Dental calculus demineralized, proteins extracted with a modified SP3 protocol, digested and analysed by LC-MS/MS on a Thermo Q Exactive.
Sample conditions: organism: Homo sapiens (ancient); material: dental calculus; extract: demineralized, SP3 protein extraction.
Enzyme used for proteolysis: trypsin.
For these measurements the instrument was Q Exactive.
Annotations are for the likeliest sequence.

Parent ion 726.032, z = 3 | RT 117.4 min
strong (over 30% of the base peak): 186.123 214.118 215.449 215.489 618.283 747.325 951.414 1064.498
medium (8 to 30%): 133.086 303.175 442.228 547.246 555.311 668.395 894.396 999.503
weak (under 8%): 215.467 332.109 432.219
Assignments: 303.175 is y2 | 432.219 is y3 | 547.246 is y4 | 618.283 is y5 | 747.325 is y6 | 894.396 is y7 | 951.414 is y8 | 1064.498 is y9 | 214.118 is b2 | 442.228 is b4 | 555.311 is b5 | 668.395 is b6 | 999.503 is b9 | 186.123 is a2 | 332.109 is internal SED
Rank 1: NVLDIISEDILGFEAN[Deamidated]EQR (98%)
Modifications: deamidation on N16 | Elemental formula: C94H150N24O35 | Monoisotopic mass: 2175.0695 Da | Cleavages seen: 13 of 18 | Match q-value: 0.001 | Observed mass: 2175.074 Da